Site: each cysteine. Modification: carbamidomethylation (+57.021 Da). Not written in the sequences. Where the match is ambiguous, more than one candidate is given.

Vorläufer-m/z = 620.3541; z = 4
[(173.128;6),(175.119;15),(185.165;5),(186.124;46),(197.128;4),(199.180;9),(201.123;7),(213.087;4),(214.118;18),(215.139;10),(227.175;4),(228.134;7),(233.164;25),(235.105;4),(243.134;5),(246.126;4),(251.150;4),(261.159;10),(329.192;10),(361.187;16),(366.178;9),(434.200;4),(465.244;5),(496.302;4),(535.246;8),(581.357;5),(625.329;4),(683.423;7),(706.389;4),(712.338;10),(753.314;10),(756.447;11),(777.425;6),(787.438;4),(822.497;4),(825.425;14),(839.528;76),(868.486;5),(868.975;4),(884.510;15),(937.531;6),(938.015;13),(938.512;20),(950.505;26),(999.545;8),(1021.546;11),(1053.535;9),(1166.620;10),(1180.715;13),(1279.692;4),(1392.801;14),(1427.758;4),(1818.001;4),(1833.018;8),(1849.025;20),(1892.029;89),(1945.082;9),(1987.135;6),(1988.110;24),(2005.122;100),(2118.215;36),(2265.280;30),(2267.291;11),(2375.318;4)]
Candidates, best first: {"NVFIIGATNRPDIIDGAILRPGR": "fairly high"}
Chemical formula: C110H184N34O31 | Monoisotopic mass: 2477.3867 Da | Mass error: +0.2 ppm | Intensity explained: 68% | Bonds covered: 10 of 22 | Species: Schistosoma mansoni | Observed mass: 2477.387 Da
Assigned peaks: y1 175.119, a2 186.124, internal II-CO 199.180, internal PD 213.087, b2 214.118, internal II 227.175, internal FI-CO 233.164, internal FI 261.159, y3 329.192, b3 361.187, y5-NH3 581.357, b13^2 706.389, y8-NH3 822.497, y8 839.528, y9-NH3 937.531, y18-NH3^2 938.015, y18-NH3^2 M+1 938.512, b11-NH3 1166.620, y11 1180.715, y13 1392.801, y17-NH3 1818.001, y18 1892.029, y19-H2O 1987.135, y19-NH3 1988.110, y19 2005.122, y20 2118.215, y21 2265.280

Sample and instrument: Biological source: Schistosoma mansoni. Sample conditions: material: male posterior third (back end); time: adult, 45 days after mouse infection; sex: male. Protease for the digest: trypsin.